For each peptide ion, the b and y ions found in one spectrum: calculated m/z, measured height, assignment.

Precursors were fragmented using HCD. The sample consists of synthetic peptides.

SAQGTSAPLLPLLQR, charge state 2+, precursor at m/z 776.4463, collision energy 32
159.0764,7 "b2+"
175.1190,4 "y1+"
287.1350,7 "b3+"
303.1775,3 "y2+"
344.1565,4 "b4+"
416.2616,2 "y3+"
445.2041,4 "b5+"
475.3133,3 "y8++"
603.2733,2 "b7+"
626.3984,40 "y5+"
739.4825,7 "y6+"
852.5665,3 "y7+"
949.6193,100 "y8+"
1020.6564,18 "y9+"
1107.6885,24 "y10+"
1208.7361,7 "y11+"
1265.7576,17 "y12+"

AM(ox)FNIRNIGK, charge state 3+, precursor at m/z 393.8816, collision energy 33
147.1128,76 "y1+"
204.1343,97 "y2+"
219.0798,23 "b2+"
294.1848,5 "y5++"
317.2183,10 "y3+"
350.7269,18 "y6++"
407.7483,50 "y7++"
431.2613,13 "y4+"
481.2825,100 "y8++"
554.8002,20 "y9++"
587.3624,39 "y5+"
700.4464,51 "y6+"
814.4894,95 "y7+"
863.4193,5 "b7+"
961.5578,13 "y8+"

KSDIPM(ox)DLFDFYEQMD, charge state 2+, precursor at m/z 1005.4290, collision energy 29
134.0448,16 "y1+"
216.1343,3 "b2+"
265.0853,42 "y2+"
331.1612,13 "b3+"
393.1439,22 "y3+"
444.2453,100 "b4+"
458.7259,1 "b8++"
522.1865,7 "y4+"
541.2980,2 "b5+"
589.7736,9 "b10++"
663.3077,22 "b11++"
685.2498,5 "y5+"
688.3334,11 "b6+"
744.8394,11 "b12++"
803.3604,12 "b7+"
809.3607,12 "b13++"
832.3182,2 "y6+"
873.3900,7 "b14++"
916.4445,20 "b8+"
938.9102,6 "b15++"
1063.5128,18 "b9+"
1178.5398,25 "b10+"
1325.6083,27 "b11+"
1488.6715,7 "b12+"
1566.6127,2 "y12+"
1617.7141,2 "b13+"

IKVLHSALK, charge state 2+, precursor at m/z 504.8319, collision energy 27
147.1128,12 "y1+"
242.1863,29 "b2+"
260.1969,3 "y2+"
331.2340,2 "y3+"
341.2547,14 "b3+"
375.2371,2 "b7++"
384.2423,4 "y7++"
418.2660,9 "y4+"
431.7791,3 "b8++"
448.2898,55 "y8++"
454.3388,3 "b4+"
555.3250,19 "y5+"
591.3977,5 "b5+"
668.4090,35 "y6+"
749.4669,7 "b7+"
767.4774,100 "y7+"
862.5509,10 "b8+"
895.5724,6 "y8+"

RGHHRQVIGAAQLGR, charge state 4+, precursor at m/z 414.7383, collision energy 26
173.1159,3 "y3++"
175.1190,6 "y1+"
232.1404,32 "y2+"
237.1452,3 "y4++"
258.1406,3 "b6+++"
272.6637,4 "y5++"
291.1635,12 "b7+++"
328.8581,4 "b8+++"
345.2245,63 "y3+"
347.8653,19 "b9+++"
351.1888,2 "b3+"
371.5443,16 "b10+++"
386.7073,5 "b6++"
395.2234,8 "b11+++"
436.2415,23 "b7++"
437.9095,3 "b12+++"
473.2831,34 "y4+"
492.7836,9 "b8++"
521.2943,67 "b9++"
544.3202,14 "y5+"
556.8129,100 "b10++"
592.3314,53 "b11++"
615.3573,2 "y6+"
656.3607,22 "b12++"
672.3787,10 "y7+"

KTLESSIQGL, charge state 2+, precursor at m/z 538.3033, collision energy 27
132.1019,34 "y1+"
189.1234,100 "y2+"
230.1499,2 "b2+"
317.1819,29 "y3+"
343.2340,6 "b3+"
380.2160,4 "b7++"
430.2660,4 "y4+"
444.2453,6 "b8++"
472.2766,15 "b4+"
472.7560,14 "b9++"
517.2980,3 "y5+"
559.3086,10 "b5+"
604.3301,4 "y6+"
646.3406,37 "b6+"
733.3727,2 "y7+"
759.4247,77 "b7+"
887.4833,89 "b8+"
944.5048,27 "b9+"

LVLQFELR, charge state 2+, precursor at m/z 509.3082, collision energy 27
175.1190,3 "y1+"
213.1598,50 "b2+"
288.2030,6 "y2+"
326.2438,5 "b3+"
346.6899,3 "y5++"
403.2320,21 "y6++"
417.2456,5 "y3+"
452.7662,2 "y7++"
454.3024,1 "b4+"
564.3140,38 "y4+"
692.3726,35 "y5+"
805.4567,100 "y6+"
904.5251,8 "y7+"

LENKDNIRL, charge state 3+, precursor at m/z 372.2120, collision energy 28
132.1019,3 "y1+"
243.1339,7 "b2+"
288.2030,18 "y2+"
379.7296,25 "y6++"
401.2871,13 "y3+"
436.7511,37 "y7++"
492.2671,100 "b8++"
501.2724,26 "y8++"
515.3300,33 "y4+"
600.2988,1 "b5+"
630.3569,72 "y5+"
714.3417,1 "b6+"
758.4519,17 "y6+"

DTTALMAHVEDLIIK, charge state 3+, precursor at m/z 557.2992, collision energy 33
147.1128,61 "y1+"
217.0819,54 "b2+"
260.1969,62 "y2+"
318.1296,5 "b3+"
373.2809,10 "y3+"
389.1667,4 "b4+"
483.7846,53 "y8++"
486.3650,24 "y4+"
519.3031,44 "y9++"
584.8234,76 "y10++"
601.3920,11 "y5+"
641.3654,100 "y11++"
676.8840,93 "y12++"
727.4078,99 "y13++"
730.4345,40 "y6+"
829.5029,50 "y7+"
966.5618,38 "y8+"
1037.5990,32 "y9+"
1168.6394,12 "y10+"
1281.7235,3 "y11+"

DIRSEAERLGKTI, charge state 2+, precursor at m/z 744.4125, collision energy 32
385.2194,2 "b3+"
601.2940,2 "b5+"
628.3413,3 "b11++"
630.3569,9 "y11++"
678.8651,3 "b12++"
686.8990,100 "y12++"
801.3737,2 "b7+"
887.5309,2 "y8+"
1103.6055,3 "y10+"

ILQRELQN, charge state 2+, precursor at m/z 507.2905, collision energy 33
133.0608,47 "y1+"
227.1754,27 "b2+"
261.1194,9 "y2+"
640.3777,38 "b5+"
659.3471,18 "y5+"
787.4057,100 "y6+"
881.5203,54 "b7+"
900.4897,61 "y7+"

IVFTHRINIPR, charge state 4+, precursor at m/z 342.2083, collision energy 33
175.1190,26 "y1+"
272.1717,25 "y2+"
302.5191,8 "y7+++"
336.2017,5 "y8+++"
384.7456,12 "y6++"
385.2558,7 "y3+"
453.2750,49 "y7++"
499.2987,10 "y4+"
503.7989,100 "y8++"
577.3331,65 "y9++"
612.3828,23 "y5+"